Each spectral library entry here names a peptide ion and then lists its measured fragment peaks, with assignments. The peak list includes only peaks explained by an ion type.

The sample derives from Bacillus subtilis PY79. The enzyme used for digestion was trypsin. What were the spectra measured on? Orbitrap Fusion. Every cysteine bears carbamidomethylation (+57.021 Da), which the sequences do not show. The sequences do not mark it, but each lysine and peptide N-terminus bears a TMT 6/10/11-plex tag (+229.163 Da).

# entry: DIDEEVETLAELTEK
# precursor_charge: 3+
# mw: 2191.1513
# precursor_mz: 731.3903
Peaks
102.055 ... 6% "immonium E"
187.144 ... 4% "int. TL-CO"
201.087 ... 4% "int. AE"
215.140 ... 4% "int. TL"
229.119 ... 4% "int. ID"
230.171 ... 19% "cleaved tag"
345.198 ... 3% "b1"
376.277 ... 26% "y1"
458.283 ... 4% "b2"
487.309 ... 5% "y2-H2O"
505.320 ... 26% "y2"
573.310 ... 15% "b3"
606.368 ... 44% "y3"
702.353 ... 20% "b4"
719.452 ... 20% "y4"
803.401 ... 8% "a5"
813.386 ... 3% "b5-H2O"
830.486 ... 4% "y5-H2O"
831.396 ... 100% "b5"
848.495 ... 15% "y5"
902.469 ... 4% "a6"
919.532 ... 16% "y6"
930.464 ... 53% "b6"
1059.507 ... 33% "b7"
1142.544 ... 45% "b8-H2O"
1160.554 ... 24% "b8"
END
Confidence in the match: high

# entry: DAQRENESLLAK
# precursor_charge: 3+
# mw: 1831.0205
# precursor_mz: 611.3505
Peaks
230.171 ... 78% "cleaved tag"
345.198 ... 17% "b1"
376.277 ... 80% "y1"
415.224 ... 14% "b5 2+"
416.236 ... 13% "b2"
447.314 ... 58% "y2"
544.295 ... 18% "b3"
560.399 ... 32% "y3"
683.371 ... 13% "b4-NH3"
700.395 ... 24% "b4"
760.516 ... 21% "y5"
871.548 ... 14% "y6-H2O"
889.559 ... 100% "y6"
END
Confidence in the match: fairly high